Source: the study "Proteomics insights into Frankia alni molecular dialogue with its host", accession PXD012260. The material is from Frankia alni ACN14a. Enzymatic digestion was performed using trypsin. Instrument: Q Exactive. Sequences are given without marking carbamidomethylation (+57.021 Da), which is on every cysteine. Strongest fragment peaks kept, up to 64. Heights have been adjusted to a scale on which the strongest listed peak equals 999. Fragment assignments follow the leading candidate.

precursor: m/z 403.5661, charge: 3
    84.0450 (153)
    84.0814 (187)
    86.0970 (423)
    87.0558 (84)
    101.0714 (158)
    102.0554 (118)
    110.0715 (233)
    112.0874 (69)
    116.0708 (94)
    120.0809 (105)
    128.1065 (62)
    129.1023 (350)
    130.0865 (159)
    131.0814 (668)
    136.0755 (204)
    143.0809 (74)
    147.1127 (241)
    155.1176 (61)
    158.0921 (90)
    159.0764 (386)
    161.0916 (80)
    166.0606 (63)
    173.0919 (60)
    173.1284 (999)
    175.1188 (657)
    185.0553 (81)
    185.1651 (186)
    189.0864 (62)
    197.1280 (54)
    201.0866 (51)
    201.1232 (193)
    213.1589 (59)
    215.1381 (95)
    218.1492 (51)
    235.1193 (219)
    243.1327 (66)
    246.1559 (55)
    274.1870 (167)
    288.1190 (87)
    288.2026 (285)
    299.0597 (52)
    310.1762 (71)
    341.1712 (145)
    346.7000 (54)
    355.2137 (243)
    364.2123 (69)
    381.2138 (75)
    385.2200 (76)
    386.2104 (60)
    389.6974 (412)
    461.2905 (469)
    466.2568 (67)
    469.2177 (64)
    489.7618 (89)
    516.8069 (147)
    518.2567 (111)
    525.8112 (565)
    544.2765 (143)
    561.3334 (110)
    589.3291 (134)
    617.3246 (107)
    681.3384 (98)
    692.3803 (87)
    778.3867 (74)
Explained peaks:
131.08	a2
175.12	y1
525.81	y9^2+
461.29	y8^2+
86.10	immonium L/I
159.08	b2
355.21	y6^2+
110.07	immonium H
84.05	immonium E-H2O
516.81	y9-H2O^2+
102.06	immonium E
561.33	y10^2+
158.09	y1-NH3
288.12	b3
112.09	immonium R-NH3
346.70	y6-NH3^2+
Match: SAELVAGHLRR
Chance of being right: 0.99
Modifications: none | Elemental formula: C51H89N19O15 | Calculated monoisotopic mass: 1207.6786 Da | Precursor error: -1.7 ppm | Intensity explained: 41% | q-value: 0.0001 | Protein: GntR-family transcriptional regulator (FRAAL3462, Q0RK53) | Position in protein: 6-16 | Observed mass: 1207.676 Da | Order not fixed by the main ion series: L4-V5, A6-R10
Looks chimeric with: TVDDPHYAYK (3+, m/z 403.52): y1 147.11, b2 201.12, y2 310.18, y3 381.21, y4 544.28, y5 681.34, y6 778.39